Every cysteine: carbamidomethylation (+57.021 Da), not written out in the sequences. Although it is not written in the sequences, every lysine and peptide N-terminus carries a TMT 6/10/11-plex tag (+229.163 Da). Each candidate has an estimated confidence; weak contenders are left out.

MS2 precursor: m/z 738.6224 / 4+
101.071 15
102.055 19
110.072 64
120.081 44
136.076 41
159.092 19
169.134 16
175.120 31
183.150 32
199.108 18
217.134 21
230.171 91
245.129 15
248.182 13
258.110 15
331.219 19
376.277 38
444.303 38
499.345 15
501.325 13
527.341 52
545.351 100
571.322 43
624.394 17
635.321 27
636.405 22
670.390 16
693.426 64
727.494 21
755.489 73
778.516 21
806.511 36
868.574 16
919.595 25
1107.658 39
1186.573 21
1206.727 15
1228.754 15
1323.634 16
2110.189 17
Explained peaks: [(101.07, "imm. Q"), (102.06, "imm. E"), (110.07, "imm. H"), (120.08, "imm. F"), (136.08, "imm. Y"), (175.12, "y1"), (199.11, "internal TP"), (230.17, "cleaved tag"), (258.11, "internal QE"), (331.22, "b1"), (444.30, "b2"), (527.34, "b3-18"), (545.35, "b3"), (571.32, "y5-64"), (624.39, "b4-18"), (635.32, "y5"), (670.39, "y6-64"), (727.49, "a5"), (755.49, "b5"), (868.57, "b6"), (1107.66, "b8-18"), (1186.57, "y11-64"), (1323.63, "b21-18(2+)")]
Candidate: TLTPIIQEYFEHGDTNEVAEM(ox)LR (0.90)
Calculated mass: 2950.4585 Da; Backbone bonds with an ion: 7 of 22; Source protein: Programmed cell death protein 4 (PDCD4, Q53EL6); Location: 167-189; Organism: Homo sapiens; Measured neutral mass: 2950.460 Da

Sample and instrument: Material from Homo sapiens was analysed. Experimental condition: strain: iPSC line with NKX2-1 GFP and SFTPC tdTomato reporters; material: iPSC-derived alveolar epithelial type 2 cells; genotype: doxycycline-inducible KRAS G12D in AAVS1; extract: whole proteome; tmt mix: doxycycline vs vehicle. Proteolytic enzyme: trypsin. Source instrument: Q Exactive HF-X. The peak lists were processed by MaxQuant, which moves fragments of known charge to their 1+ m/z.